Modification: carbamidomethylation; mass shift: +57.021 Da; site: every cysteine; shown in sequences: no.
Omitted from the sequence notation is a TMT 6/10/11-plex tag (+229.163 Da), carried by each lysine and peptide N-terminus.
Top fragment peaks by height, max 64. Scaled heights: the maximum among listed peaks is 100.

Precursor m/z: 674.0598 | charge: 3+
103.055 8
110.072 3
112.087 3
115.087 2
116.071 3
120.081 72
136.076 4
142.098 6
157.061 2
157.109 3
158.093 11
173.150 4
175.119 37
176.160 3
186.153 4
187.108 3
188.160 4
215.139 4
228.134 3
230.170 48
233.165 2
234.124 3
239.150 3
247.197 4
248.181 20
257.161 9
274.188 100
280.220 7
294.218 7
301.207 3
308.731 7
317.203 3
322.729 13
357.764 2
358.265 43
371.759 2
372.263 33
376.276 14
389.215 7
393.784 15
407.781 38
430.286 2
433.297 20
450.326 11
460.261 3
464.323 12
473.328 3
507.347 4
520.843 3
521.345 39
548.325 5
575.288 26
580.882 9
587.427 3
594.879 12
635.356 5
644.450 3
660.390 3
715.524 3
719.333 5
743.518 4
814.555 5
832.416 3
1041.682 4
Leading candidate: KGVAINFLTNDDVR
Confidence: 0.99
Runners-up: none
Modified residues: only the fixed ones
Error: +2.8 ppm
Explained intensity: 64%
Cleavages seen: 11 of 13
Source protein: RNA helicase (EMIHUDRAFT_413872, R1C896)
Residues: 360-373
Taxon: Emiliania huxleyi
Neutral mass: 2019.158 Da
Peak assignments: immonium R-NH3 = 112.087, immonium F = 120.081, y1-H2O = 157.109, y1-NH3 = 158.093, y1 = 175.119, int(LT) = 215.139, int(IN) = 228.134, whole tag = 230.170, y2-NH3 = 257.161, y2 = 274.188, b1++ = 294.218, b2++ = 322.729, b3++ = 372.263, y3 = 389.215, b4++ = 407.781, b5++ = 464.323, b6++ = 521.345, b1 = 587.427, b7++ = 594.879, b2 = 644.450, a3 = 715.524, y6 = 719.333, b3 = 743.518, b4 = 814.555, y7 = 832.416, b6 = 1041.682

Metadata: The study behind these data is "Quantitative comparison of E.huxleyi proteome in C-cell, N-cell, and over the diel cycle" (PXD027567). This one is from Emiliania huxleyi. The protein sample was treated with trypsin for digestion. Instrument: Q Exactive HF, HCD.